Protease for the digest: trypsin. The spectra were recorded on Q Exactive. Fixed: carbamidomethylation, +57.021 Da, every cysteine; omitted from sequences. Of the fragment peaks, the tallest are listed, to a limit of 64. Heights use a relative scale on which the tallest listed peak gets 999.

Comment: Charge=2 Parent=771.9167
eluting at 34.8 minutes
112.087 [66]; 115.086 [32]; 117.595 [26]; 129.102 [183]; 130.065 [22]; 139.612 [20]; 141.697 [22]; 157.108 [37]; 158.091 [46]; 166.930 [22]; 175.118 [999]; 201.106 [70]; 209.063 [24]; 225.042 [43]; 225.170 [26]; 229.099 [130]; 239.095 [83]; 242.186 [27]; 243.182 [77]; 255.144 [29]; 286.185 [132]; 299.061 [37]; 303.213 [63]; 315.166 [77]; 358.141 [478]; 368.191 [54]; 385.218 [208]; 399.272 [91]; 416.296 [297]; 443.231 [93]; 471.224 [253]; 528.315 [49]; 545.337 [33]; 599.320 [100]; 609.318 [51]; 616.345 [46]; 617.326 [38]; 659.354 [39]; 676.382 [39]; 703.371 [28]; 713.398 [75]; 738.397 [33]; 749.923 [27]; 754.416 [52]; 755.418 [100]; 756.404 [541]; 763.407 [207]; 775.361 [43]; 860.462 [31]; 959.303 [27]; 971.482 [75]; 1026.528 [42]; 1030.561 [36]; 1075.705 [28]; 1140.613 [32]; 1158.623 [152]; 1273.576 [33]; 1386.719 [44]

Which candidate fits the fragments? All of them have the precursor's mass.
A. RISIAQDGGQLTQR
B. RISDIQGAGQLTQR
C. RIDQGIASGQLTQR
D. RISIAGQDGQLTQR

RIDQGIASGQLTQR, labeled C.

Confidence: very strong, 99%
Peak assignments:
- y1, 175.118
- y8, 860.462
- y10, 1030.561
- y11, 1158.623
- y13, 1386.719
- b3, 385.218
- b7, 754.416
- b10, 1026.528
- y1-18, 157.108
- y1-17, 158.091
- y11-18, 1140.613
- b3-17, 368.191
- parent-17^2, 763.407
- R-17 immonium, 112.087